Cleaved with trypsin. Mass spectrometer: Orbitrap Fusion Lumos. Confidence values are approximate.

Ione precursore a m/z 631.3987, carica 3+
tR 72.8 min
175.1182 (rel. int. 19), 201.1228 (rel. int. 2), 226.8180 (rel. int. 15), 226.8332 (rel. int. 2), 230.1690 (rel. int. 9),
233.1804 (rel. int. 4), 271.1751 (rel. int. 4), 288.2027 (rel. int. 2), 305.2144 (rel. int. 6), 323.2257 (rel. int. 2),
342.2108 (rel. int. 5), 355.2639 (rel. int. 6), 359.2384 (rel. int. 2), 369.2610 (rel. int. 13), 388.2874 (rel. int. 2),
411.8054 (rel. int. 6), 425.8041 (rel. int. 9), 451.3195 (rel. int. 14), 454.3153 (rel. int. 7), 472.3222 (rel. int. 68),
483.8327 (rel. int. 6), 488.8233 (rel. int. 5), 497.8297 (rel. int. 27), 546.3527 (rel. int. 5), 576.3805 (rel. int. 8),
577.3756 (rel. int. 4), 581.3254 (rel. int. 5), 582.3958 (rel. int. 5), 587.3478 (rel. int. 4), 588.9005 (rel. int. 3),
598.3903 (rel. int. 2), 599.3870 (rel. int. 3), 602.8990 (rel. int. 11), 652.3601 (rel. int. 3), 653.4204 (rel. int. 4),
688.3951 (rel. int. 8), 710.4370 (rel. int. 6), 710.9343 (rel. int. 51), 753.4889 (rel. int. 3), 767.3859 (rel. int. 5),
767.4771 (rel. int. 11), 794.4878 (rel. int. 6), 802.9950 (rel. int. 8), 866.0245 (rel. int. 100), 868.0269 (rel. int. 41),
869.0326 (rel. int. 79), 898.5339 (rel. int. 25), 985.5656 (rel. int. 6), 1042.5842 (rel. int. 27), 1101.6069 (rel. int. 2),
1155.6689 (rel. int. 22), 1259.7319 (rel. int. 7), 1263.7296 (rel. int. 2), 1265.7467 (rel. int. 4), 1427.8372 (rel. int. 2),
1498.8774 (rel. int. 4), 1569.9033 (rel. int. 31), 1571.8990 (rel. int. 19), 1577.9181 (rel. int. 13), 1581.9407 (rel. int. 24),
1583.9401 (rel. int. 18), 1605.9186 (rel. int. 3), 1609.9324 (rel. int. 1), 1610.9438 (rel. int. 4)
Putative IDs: {"(+304.21)-K(+304.21)IGSPITDLALR": "confident"}
PTMs: a TMTpro tag on the N-terminus and a TMTpro tag on K1
Elemental formula: C73[13C]14H152N18[15N]4O23
Precursor error: -0.5 ppm
Explained intensity: 43%
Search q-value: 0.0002
Order not shown by the fragments: none
Annotation: 175.1182 is y1; 271.1751 is y2-NH3; 288.2027 is y2; 305.2144 is tag ion; 342.2108 is y3-NH3; 359.2384 is y3; 369.2610 is b1^2; 425.8041 is b2^2; 454.3153 is b3^2; 472.3222 is y4; 488.8233 is b4-H2O^2; 497.8297 is b4^2; 546.3527 is b5^2; 587.3478 is y5; 602.8990 is b6^2; 653.4204 is b7^2; 688.3951 is y6; 710.9343 is b8^2; 767.4771 is b9^2; 794.4878 is b10-NH3^2; 802.9950 is b10^2; 898.5339 is y8; 985.5656 is y9; 1042.5842 is y10; 1155.6689 is y11